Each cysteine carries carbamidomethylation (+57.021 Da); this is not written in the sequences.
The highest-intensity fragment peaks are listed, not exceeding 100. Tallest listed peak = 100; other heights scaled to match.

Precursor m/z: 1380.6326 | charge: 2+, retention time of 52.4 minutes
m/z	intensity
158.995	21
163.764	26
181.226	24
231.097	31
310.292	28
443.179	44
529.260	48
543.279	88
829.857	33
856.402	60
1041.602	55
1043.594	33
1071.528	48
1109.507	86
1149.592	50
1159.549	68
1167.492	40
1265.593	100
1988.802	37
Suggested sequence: AKIDDPTDSKPEDWDKPEHIPDPD
Est. probability: 0.60
Neutral mass: 2759.251 Da
Explained peaks:
231.097	y2+
443.179	y4+
529.260	int. PTDSK
543.279	b5+
856.402	b8+
1071.528	b10+
1109.507	y19++
1159.549	b20++
1265.593	b22++

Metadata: Species of origin: Homo sapiens. Sample conditions: material: retinal pigment epithelium, organelle-enriched fraction; clinical group: early AMD (Minnesota Grading System stage 2). Proteins were digested with trypsin. Acquisition was done on Orbitrap Fusion Lumos.